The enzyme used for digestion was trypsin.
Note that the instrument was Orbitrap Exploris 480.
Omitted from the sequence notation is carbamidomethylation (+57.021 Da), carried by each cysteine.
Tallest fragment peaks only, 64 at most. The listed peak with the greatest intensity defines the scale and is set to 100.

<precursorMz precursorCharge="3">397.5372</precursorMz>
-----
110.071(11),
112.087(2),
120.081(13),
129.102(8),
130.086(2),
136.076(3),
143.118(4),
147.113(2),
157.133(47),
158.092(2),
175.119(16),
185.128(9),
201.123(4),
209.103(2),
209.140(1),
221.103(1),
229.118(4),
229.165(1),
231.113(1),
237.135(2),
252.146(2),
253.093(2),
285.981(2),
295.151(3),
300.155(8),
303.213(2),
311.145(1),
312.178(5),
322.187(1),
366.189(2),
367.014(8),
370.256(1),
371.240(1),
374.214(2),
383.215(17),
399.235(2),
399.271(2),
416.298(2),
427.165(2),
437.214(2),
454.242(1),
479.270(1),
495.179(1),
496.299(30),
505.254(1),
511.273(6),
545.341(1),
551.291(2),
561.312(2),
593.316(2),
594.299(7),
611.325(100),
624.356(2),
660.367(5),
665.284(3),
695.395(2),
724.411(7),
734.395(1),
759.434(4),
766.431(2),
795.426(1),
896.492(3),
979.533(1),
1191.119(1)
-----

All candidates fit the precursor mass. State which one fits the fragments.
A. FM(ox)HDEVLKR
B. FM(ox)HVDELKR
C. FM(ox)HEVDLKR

Selected: B, FM(ox)HVDELKR.

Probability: 99%
Peaks accounted for: 175.119 [y(1)] | 303.213 [y(2)] | 416.298 [y(3)] | 545.341 [y(4)] | 660.367 [y(5)] | 759.434 [y(6)] | 896.492 [y(7)] | 158.092 [y(1)-NH3] | 399.271 [y(3)-NH3] | 979.533 [y(8)-CH4SO] | 231.113 [b(2)-CH4SO] | 110.071 [imm(H)] | 112.087 [imm(R-NH3)] | 120.081 [imm(F)]